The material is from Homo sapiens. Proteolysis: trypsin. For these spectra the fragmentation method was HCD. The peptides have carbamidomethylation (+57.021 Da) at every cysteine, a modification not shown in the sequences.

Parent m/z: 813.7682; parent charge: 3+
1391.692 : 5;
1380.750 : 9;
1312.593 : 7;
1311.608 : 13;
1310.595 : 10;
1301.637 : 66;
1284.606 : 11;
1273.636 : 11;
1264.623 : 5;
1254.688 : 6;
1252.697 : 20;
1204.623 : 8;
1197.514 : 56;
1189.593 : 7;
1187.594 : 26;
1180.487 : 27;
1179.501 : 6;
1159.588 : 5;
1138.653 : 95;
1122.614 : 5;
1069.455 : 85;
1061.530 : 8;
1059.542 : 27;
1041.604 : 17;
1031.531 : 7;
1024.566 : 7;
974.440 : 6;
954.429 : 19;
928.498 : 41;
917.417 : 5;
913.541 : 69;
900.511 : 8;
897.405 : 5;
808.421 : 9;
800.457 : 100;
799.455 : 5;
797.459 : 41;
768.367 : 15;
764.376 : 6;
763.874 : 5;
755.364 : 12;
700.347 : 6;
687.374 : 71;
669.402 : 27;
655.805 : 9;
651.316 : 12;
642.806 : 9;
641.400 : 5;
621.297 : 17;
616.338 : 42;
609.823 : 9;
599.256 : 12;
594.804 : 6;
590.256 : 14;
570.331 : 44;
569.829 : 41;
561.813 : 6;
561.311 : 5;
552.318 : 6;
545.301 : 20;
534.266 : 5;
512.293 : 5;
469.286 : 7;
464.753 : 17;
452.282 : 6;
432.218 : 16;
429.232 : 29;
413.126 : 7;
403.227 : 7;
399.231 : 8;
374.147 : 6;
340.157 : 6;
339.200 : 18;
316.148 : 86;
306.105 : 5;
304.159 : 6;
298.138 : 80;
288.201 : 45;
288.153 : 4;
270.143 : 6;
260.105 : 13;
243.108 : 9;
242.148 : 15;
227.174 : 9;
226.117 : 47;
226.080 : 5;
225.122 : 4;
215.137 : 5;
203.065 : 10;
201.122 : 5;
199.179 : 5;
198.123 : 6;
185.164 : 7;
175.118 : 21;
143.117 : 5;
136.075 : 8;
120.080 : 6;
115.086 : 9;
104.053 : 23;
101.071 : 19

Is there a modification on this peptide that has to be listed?
No, there is none to report.

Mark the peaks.
y(1) at 175.118; y(2) at 304.159; y(3) at 432.218; y(4) at 545.301; y(5) at 616.338; y(6) at 687.374; y(7) at 800.457; y(8) at 913.541; y(9) at 1041.604; y(10) at 1138.653; y(10)(2+) at 569.829; y(11) at 1252.697; y(12) at 1380.750; b(4) at 469.286; b(5) at 570.331; b(6) at 669.402; b(7) at 797.459; b(7)(2+) at 399.231; b(8) at 928.498; b(8)(2+) at 464.753; b(9) at 1059.542; b(10) at 1187.594; b(11) at 1301.637; b(11)(2+) at 651.316; b(13)(2+) at 763.874; y(9)-NH3 at 1024.566; y(9)-H2O(2+) at 512.293; y(10)-NH3(2+) at 561.311; b(5)-H2O at 552.318; b(11)-NH3 at 1284.606; b(11)-NH3(2+) at 642.806; b(13)-NH3(2+) at 755.364; a(11) at 1273.636; int(PQ-CO) at 198.123; int(IL-CO) at 199.179; int(TV) at 201.122; int(LT) at 215.137; int(PQ) at 226.117; int(IL) at 227.174; int(QL) at 242.148; int(QN) at 243.108; int(QM) at 260.105; int(PQI) at 339.200; int(QNP) at 340.157; int(MQN) at 374.147; int(PQIL) at 452.282; imm(Q) at 101.071; imm(M) at 104.053; y(10)-NH3(2+) M+1 at 561.813; b(13)(2+) M+1 at 764.376

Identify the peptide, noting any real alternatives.
ARQLTVQMMQNPQILAALQER
Probability: 0.99

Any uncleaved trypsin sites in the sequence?
1, located after R2.

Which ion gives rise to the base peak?
It is y(7) at m/z 800.457: the last 7 residues (LAALQER), charge 1+.

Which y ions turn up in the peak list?
y1, y2, y3, y4, y5, y6, y7, y8, y9, y10, y11 and y12.